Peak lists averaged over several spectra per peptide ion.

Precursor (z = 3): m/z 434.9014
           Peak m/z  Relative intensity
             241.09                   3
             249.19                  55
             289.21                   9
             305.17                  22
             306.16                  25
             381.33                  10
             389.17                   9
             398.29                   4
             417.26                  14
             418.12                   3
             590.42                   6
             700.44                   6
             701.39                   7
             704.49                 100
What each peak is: y7 = 704.49; b7²⁺ = 398.29; y6-NH3 = 590.42; b7-H2O²⁺ = 389.17; a2 = 249.19
Sequence: FEQGHPVAL(+6.02)NGK
Match confidence: 60%
Other contenders: other [40%]

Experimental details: Species sampled: Escherichia coli. These are HCD spectra. Fragment m/z values are accurate only to about 0.5.